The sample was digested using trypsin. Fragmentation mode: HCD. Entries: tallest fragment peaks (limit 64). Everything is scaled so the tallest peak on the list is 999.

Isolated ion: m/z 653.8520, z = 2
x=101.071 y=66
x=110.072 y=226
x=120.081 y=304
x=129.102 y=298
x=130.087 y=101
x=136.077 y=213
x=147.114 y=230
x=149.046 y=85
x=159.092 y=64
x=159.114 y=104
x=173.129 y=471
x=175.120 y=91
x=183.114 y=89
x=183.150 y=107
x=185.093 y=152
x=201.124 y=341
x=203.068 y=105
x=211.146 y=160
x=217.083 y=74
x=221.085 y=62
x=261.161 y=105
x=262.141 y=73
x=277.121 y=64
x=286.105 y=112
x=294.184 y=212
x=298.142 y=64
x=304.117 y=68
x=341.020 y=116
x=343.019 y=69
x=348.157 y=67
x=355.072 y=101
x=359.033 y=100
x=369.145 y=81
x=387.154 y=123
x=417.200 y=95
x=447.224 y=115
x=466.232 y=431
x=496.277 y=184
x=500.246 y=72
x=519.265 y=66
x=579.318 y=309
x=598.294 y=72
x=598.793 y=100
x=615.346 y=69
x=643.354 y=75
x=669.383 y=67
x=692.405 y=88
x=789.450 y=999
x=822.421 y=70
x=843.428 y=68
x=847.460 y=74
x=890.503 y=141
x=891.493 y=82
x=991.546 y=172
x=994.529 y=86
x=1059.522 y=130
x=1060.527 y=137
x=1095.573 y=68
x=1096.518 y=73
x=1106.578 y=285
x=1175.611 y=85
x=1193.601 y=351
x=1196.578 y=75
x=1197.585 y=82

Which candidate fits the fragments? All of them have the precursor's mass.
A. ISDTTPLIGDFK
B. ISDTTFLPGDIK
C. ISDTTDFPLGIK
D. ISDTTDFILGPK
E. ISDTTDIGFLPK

ISDTTPLIGDFK, choice A. Matching b and y ions: 13 for A, 9 for B, 9 for C, 9 for D and 9 for E.

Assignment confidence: very strong, 99%
Identified fragments: y(1) (147.11) | y(2) (294.18) | y(4) (466.23) | y(5) (579.32) | y(6) (692.41) | y(7) (789.45) | y(8) (890.50) | y(9) (991.55) | y(9)^2+ (496.28) | y(10) (1106.58) | y(11) (1193.60) | b(2) (201.12) | b(4) (417.20) | y(1)-H2O (129.10) | y(1)-NH3 (130.09) | y(11)-H2O (1175.61) | b(2)-H2O (183.11) | b(3)-H2O (298.14) | a(2) (173.13) | internal PL-CO (183.15) | internal SD (203.07) | internal PL (211.15) | internal DT (217.08) | internal SDT-H2O (286.11) | internal SDT (304.12) | F immonium (120.08)